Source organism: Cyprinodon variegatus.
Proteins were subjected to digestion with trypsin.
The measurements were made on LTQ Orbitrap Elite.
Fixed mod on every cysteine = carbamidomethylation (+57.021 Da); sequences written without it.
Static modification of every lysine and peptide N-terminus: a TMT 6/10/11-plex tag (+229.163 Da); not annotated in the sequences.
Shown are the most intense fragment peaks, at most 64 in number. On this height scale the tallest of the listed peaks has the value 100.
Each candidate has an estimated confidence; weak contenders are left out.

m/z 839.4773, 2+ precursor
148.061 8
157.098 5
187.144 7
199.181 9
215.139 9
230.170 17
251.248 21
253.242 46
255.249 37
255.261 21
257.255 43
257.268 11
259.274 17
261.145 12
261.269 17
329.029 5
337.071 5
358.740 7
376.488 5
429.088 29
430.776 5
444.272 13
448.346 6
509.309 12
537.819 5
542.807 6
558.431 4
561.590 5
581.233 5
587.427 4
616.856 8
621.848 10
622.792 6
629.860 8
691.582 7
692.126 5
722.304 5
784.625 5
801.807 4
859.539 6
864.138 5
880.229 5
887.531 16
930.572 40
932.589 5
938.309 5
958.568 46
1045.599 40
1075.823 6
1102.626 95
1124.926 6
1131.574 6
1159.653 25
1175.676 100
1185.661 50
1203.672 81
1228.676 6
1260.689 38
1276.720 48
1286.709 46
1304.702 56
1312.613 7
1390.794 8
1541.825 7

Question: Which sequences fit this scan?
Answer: KEGNASGTTLLE, 0.99

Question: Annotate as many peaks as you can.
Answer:
* 148.061 = y1
* 261.145 = y2
* 587.427 = b1
* 887.531 = b4
* 958.568 = b5
* 1045.599 = b6
* 1102.626 = b7
* 1203.672 = b8
* 1304.702 = b9
* 542.807 = b7-H2O^2+
* 1185.661 = b8-H2O
* 1286.709 = b9-H2O
* 859.539 = a4
* 930.572 = a5
* 1175.676 = a8
* 1276.720 = a9
* 230.170 = cleaved tag

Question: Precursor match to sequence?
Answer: From the calculated m/z, 839.4748, an error of +3.0 ppm follows.

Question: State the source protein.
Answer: Elongation factor 1-alpha (A0A3Q2DBM8), residues 219 to 230 (shared; other genes: 1).

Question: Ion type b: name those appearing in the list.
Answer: b1, b4, b5, b6, b7, b8 and b9.

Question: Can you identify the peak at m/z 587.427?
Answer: At m/z 587.427 the ion is b1, which denotes the first residue (K), charge 1+.